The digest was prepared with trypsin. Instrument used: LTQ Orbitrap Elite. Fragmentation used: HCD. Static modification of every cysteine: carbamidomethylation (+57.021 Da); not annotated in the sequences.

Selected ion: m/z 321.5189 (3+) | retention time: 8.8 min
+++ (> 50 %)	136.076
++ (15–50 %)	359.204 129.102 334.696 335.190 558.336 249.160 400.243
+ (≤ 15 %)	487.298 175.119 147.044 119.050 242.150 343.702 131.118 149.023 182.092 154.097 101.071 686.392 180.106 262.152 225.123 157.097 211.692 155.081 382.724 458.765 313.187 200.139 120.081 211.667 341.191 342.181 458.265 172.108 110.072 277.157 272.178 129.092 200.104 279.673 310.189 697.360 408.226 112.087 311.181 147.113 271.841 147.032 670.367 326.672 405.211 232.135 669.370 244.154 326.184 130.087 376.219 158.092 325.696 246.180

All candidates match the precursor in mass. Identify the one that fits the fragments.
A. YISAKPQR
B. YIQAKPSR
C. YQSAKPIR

Choice B (YIQAKPSR). Tally of matched b and y ions: 5 for A, 13 for B and 2 for C.

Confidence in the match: confident
Marked peaks: 101.071 is immonium Q, 112.087 is immonium R-NH3, 136.076 is immonium Y, 158.092 is y1-NH3, 172.108 is internal-QA-CO, 175.119 is y1, 180.106 is y3^2, 200.104 is internal-QA, 200.139 is internal-AK, 242.150 is internal-IQ, 244.154 is y4^2, 249.160 is a2, 262.152 is y2, 277.157 is b2, 279.673 is y5^2, 313.187 is internal-IQA, 334.696 is y6-H2O^2, 335.190 is y6-NH3^2, 341.191 is y3-H2O, 342.181 is y3-NH3, 343.702 is y6^2, 359.204 is y3, 400.243 is y7^2, 405.211 is b3, 487.298 is y4, 558.336 is y5, 669.370 is y6-NH3, 686.392 is y6